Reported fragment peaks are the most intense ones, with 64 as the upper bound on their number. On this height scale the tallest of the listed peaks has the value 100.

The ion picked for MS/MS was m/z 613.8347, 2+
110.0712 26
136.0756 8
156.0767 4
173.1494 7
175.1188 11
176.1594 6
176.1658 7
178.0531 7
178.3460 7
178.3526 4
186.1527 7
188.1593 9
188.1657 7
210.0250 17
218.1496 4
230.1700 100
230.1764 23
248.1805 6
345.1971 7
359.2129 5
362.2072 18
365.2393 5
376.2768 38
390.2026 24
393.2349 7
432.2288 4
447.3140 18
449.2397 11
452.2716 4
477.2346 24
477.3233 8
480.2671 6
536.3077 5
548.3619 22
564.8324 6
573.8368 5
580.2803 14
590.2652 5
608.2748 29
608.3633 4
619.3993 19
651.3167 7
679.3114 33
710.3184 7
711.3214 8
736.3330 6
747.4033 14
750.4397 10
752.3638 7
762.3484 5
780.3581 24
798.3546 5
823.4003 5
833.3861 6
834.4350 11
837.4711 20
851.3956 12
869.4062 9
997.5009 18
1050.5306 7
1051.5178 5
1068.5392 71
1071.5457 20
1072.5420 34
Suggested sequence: (+229.16)-C(+57.02)SMATAK(+229.16) [confident, 99%]
Modifications: a TMT 6/10/11-plex tag on the N-terminus, carbamidomethylation on C1 and a TMT 6/10/11-plex tag on K7
Formula: C45[13C]8H93N11[15N]2O15S2
Calculated monoisotopic mass: 1225.6565 Da
Precursor error: -1.3 ppm
Intensity explained: 50%
Bonds covered: 6 of 6
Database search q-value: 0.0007
Protein match: Complement C3 (C3, P01027)
Protein positions: 873-879
Protein's organism: Mus musculus
Termini: one end was not made by the enzyme
Order taken from the database: none
Peak identities: y_1 376.2768, y_2 447.3140, y_3 548.3619, y_4 619.3993, y_5 750.4397, y_6 837.4711, b_1 390.2026, b_2 477.2346, b_3 608.2748, b_4 679.3114, b_5 780.3581, b_6 851.3956, b_3-H2O 590.2652, b_5-H2O 762.3484, b_6-H2O 833.3861, a_1 362.2072, a_2 449.2397, a_3 580.2803, a_4 651.3167, a_5 752.3638, a_6 823.4003, tag ion 230.1700

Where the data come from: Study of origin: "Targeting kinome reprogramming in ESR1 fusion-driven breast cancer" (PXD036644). The study covers Homo sapiens and Mus musculus. Cryo-pulverized tumors lysed in 8M urea, LysC/trypsin digested, TMT11 labelled, high-pH RP fractionated (96 to 25 fractions); Fe-NTA phosphopeptide enrichment; Easy-nLC 1200 with Orbitrap Fusion Lumos, HCD. Recorded for this sample: material: patient-derived xenograft tumor; clinical group: ER-positive breast cancer; fraction: 04. Protease for the digest: trypsin. Fragmentation type: HCD.